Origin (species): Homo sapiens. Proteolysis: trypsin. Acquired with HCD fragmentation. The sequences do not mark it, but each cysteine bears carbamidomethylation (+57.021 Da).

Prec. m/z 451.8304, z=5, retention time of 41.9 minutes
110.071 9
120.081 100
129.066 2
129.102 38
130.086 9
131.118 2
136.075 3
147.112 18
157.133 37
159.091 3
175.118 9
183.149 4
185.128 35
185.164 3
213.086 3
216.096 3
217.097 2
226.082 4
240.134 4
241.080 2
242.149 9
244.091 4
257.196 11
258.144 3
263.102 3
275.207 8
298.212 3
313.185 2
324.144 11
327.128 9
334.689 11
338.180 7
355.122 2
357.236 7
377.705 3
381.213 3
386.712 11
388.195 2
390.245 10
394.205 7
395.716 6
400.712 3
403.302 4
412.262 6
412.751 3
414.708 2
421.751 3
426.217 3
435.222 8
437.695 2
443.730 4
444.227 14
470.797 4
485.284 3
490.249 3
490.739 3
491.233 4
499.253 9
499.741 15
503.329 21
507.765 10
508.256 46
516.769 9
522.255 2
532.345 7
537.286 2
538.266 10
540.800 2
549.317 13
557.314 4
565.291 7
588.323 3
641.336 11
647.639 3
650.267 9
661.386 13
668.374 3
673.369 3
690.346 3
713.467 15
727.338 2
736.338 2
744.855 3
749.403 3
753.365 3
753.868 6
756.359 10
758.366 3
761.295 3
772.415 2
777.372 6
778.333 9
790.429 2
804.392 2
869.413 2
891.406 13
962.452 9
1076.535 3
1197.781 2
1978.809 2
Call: LALQWHPDNFQNEEEKKK with an M+1 precursor (90%)
Share of listed intensity explained: 60%; Taxon: Homo sapiens; Order taken from the database: L1-A2, Q4-H6, P7-N9, Q11-N12
Fragment ions: immonium H (110.071), immonium F (120.081), y1-H2O (129.102), y1-NH3 (130.086), y1 (147.112), a2 (157.133), immonium W (159.091), b2 (185.128), internal PD (213.086), internal NE-CO (216.096), internal NE-H2O (226.082), internal EK-H2O (240.134), internal LQ (242.149), internal NE (244.091), y2-H2O (257.196), internal EK (258.144), y2 (275.207), b3 (298.212), internal ALQ (313.185), internal WH (324.144), internal PDN (327.128), y6-H2O²⁺ (386.712), y6²⁺ (395.716), y3 (403.302), y7-H2O²⁺ (443.730), y7-NH3²⁺ (444.227), y8-H2O²⁺ (507.765), y8-NH3²⁺ (508.256), y8²⁺ (516.769), y4 (532.345), b9²⁺ (538.266), internal LQWH (565.291), y5 (661.386), y12-NH3²⁺ (744.855), b6 (749.403), y12²⁺ (753.365), y12²⁺ 13C (753.868), y6-H2O (772.415), y6 (790.429)